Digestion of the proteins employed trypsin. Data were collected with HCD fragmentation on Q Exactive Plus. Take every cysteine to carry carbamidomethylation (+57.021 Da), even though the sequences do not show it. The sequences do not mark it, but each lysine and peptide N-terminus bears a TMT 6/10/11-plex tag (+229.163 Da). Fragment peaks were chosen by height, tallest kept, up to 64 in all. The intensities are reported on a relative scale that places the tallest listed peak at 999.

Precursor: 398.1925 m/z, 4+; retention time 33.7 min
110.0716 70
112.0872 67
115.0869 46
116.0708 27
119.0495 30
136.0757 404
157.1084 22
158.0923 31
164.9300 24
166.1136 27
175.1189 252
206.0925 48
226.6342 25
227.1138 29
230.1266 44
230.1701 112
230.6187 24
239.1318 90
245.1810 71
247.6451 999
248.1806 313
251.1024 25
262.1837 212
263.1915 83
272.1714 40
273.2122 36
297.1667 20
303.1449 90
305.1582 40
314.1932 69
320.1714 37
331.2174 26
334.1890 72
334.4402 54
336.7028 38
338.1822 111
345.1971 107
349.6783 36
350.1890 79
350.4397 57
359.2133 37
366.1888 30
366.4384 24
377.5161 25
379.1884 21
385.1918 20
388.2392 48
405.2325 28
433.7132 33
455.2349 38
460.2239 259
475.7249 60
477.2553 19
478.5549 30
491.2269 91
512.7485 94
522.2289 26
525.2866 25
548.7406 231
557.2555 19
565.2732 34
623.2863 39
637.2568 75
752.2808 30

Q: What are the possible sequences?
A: DDYSRDDYRR
Confidence in the match: 99%

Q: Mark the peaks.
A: 175.1189: y1+; 331.2174: y2+; 166.1136: y2++; 247.6451: y3++; 305.1582: y4++; 377.5161: y8+++; 345.1971: b1+; 460.2239: b2+; 623.2863: b3+; 433.7132: b5++; 491.2269: b6++; 548.7406: b7++; 157.1084: y1-H2O+; 158.0923: y1-NH3+; 314.1932: y2-NH3+; 477.2553: y3-NH3+; 239.1318: y3-NH3++; 475.7249: y7-NH3++; 557.2555: y8-NH3++; 251.1024: internal YS; 320.1714: internal YR; 522.2289: internal DYSR; 112.0872: immonium R-NH3; 136.0757: immonium Y; 230.1701: cleaved tag

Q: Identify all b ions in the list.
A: b1, b2, b3, b5, b6 and b7.

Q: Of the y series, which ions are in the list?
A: y1, y2, y3, y4 and y8.

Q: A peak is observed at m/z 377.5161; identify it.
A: The signal at m/z 377.5161 is annotated y8+++: the last 8 residues (YSRDDYRR), charge 3+.

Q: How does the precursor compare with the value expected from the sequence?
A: The m/z calculates to 398.1931, so the error is -1.5 ppm.